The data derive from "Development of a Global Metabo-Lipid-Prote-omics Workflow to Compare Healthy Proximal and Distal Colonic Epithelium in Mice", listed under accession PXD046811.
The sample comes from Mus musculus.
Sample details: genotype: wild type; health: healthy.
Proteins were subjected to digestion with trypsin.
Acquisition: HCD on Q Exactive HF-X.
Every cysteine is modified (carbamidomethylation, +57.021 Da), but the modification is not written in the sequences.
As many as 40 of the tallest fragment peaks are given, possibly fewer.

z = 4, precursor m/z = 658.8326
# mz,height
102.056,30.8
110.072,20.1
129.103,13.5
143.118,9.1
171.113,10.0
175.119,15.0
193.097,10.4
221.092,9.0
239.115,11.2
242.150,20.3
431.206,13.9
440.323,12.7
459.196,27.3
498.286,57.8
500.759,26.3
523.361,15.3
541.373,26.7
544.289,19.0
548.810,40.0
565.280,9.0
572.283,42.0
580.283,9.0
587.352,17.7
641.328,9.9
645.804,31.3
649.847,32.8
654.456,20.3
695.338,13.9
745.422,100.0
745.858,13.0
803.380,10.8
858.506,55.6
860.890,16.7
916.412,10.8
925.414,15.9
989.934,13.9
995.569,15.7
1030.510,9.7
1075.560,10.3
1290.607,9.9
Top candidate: KVLVTIEEDDTVMEESVESHSKK, near certain
Modified residues: none | Elemental formula: C111H186N28O43S | Theoretical neutral mass: 2631.2949 Da | Precursor mass error: +2.4 ppm | Bonds covered: 11 of 22 | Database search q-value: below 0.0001 | Species: Mus musculus | Measured neutral mass: 2631.301 Da | Order taken from the database: K1-V4, E15-K23
Labelled peaks:
mz,ion
102.056,immonium E
110.072,immonium H
129.103,y1-H2O
440.323,b4
523.361,b5-H2O
541.373,b5
580.283,y10^2
645.804,y11^2
654.456,b6
695.338,y12^2
745.858,y13^2
803.380,y14^2
860.890,y15^2
916.412,y16-H2O^2
925.414,y16^2
989.934,y17^2
1030.510,y9
1290.607,y11